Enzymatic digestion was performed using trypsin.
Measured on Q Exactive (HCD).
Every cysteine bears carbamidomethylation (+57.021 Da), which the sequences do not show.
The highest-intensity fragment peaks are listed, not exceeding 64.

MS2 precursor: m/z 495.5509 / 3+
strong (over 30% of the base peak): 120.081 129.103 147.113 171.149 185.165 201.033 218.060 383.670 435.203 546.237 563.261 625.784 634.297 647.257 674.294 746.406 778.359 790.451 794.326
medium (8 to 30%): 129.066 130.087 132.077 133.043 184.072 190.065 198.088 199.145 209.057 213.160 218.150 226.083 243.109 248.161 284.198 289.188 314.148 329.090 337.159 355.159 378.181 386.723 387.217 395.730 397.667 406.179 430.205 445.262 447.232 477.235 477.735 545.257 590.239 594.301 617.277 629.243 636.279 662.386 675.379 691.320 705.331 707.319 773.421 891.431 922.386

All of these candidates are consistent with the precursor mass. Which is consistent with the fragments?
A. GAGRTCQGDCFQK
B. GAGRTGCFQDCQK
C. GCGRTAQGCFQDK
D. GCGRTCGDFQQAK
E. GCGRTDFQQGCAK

E fits best.

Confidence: 0.99
Fragment ions:
y11^2	634.30
y4	435.20
imm F	120.08
b6	647.26
y11-17^2	625.78
y5-17	546.24
y5	563.26
b7	794.33
y1	147.11
y6-17	674.29
y1-18	129.10
b2	218.06
y2	218.15
int GRTD	430.21
y1-17	130.09
b8	922.39
a2	190.07
b7^2	397.67
y6	691.32
y3	378.18
imm C(cam)	133.04
b6-18	629.24
int QQG	314.15